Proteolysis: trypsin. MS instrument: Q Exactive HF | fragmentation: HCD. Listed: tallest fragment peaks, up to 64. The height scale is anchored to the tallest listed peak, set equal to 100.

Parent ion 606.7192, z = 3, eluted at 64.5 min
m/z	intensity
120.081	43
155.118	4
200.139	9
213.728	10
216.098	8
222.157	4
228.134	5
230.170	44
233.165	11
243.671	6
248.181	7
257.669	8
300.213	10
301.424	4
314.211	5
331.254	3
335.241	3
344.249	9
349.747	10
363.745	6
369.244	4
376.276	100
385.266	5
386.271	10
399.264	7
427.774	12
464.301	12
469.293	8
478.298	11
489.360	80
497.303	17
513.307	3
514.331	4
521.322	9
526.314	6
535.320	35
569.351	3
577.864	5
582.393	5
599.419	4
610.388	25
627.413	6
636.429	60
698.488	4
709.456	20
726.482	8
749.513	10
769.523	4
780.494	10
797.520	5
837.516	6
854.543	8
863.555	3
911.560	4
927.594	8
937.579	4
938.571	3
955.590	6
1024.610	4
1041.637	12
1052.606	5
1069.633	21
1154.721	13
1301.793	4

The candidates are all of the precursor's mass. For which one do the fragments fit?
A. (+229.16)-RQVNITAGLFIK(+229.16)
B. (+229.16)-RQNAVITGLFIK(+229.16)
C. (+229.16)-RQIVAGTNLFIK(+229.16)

(+229.16)-RQIVAGTNLFIK(+229.16), listed as C. Matches (b and y ions) = 9 for A, 10 for B and 20 for C.

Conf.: near certain
Assigned peaks: 120.081 [imm(F)]; 200.139 [int NL-CO]; 216.098 [int TN]; 228.134 [int NL]; 230.170 [whole tag]; 257.669 [b2++]; 314.211 [b3++]; 363.745 [b4++]; 376.276 [y1+]; 386.271 [b1+]; 399.264 [b5++]; 427.774 [b6++]; 469.293 [b7-H2O++]; 478.298 [b7++]; 489.360 [y2+]; 497.303 [b2-NH3+]; 514.331 [b2+]; 526.314 [b8-H2O++]; 535.320 [b8++]; 599.419 [a3+]; 610.388 [b3-NH3+]; 627.413 [b3+]; 636.429 [y3+]; 698.488 [a4+]; 709.456 [b4-NH3+]; 726.482 [b4+]; 749.513 [y4+]; 769.523 [a5+]; 780.494 [b5-NH3+]; 797.520 [b5+]; 837.516 [b6-NH3+]; 854.543 [b6+]; 863.555 [y5+]; 927.594 [a7+]; 937.579 [b7-H2O+]; 938.571 [b7-NH3+]; 955.590 [b7+]; 1041.637 [a8+]; 1052.606 [b8-NH3+]; 1069.633 [b8+]